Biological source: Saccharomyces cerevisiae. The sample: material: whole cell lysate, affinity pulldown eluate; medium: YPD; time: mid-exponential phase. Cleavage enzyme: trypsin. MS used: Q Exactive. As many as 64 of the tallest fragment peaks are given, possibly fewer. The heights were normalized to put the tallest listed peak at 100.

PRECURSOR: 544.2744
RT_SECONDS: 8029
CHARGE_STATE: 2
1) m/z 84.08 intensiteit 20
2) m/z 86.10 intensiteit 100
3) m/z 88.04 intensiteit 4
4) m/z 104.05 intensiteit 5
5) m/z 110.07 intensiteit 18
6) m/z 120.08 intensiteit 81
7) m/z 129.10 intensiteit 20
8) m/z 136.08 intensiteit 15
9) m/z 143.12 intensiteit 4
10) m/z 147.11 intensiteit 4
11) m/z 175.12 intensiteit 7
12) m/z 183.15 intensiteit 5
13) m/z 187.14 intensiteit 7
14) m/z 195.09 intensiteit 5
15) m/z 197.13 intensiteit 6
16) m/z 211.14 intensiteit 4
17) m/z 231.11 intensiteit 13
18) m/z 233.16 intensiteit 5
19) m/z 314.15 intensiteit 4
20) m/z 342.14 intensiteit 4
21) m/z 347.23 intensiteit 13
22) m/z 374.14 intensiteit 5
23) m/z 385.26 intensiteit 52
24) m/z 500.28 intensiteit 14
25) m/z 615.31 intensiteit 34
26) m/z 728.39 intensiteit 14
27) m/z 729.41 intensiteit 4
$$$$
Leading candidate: [Gln->pyro-Glu]-QTFLDDPLR (0.99)
Chemical formula: C49H74N12O16; Error: -0.3 ppm; Matched intensity: 68%; Bonds covered: 5 of 8; From protein: CCA tRNA nucleotidyltransferase, mitochondrial (CCA1, P21269); Residues: 212-220; Protein's organism: Saccharomyces cerevisiae; Observed mass: 1086.534 Da; Order taken from the database: Q1-F3, P7-L8
Interpreted peaks:
| m/z | ion |
|---|---|
| 175.12 | y1 +R |
| 385.26 | y3 +PL |
| 500.28 | y4 +D |
| 615.31 | y5 +D |
| 728.39 | y6 +L |
| 342.14 | b3-H2O |
| 183.15 | internal PL-CO |
| 211.14 | internal PL |
| 86.10 | L/I immonium |
| 88.04 | D immonium |
| 120.08 | F immonium |